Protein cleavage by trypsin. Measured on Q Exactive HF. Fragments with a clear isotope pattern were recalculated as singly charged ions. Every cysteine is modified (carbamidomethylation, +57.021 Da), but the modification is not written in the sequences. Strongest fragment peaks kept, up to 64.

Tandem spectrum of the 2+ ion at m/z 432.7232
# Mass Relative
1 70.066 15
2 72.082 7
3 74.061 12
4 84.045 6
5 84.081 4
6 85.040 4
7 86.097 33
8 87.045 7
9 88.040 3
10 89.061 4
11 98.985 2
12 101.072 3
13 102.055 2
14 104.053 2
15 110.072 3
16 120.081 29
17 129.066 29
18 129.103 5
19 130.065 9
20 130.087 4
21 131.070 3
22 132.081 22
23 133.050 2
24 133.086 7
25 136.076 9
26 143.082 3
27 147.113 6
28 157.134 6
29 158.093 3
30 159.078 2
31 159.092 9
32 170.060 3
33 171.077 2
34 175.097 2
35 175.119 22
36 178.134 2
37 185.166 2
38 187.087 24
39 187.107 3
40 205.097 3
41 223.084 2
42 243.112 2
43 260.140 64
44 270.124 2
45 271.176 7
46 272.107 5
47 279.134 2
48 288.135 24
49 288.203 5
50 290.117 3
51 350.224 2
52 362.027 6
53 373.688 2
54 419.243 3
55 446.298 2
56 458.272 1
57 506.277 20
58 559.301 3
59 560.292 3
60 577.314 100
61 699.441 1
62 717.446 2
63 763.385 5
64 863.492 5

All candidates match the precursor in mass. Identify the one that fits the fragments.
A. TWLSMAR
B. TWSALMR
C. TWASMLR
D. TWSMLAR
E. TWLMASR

Which one? C, TWASMLR.

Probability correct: 0.99
Peak annotations:
74.061 a1
86.097 L/I immonium
104.053 M immonium
158.093 y1-NH3
159.078 internal-AS
159.092 W immonium
175.119 y1
260.140 a2
270.124 b2-H2O
271.176 y2-NH3
272.107 internal-ASM-H2O
288.135 b2
288.203 y2
290.117 internal-ASM
373.688 y6-NH3++
419.243 y3
506.277 y4
559.301 y5-H2O
560.292 y5-NH3
577.314 y5
763.385 y6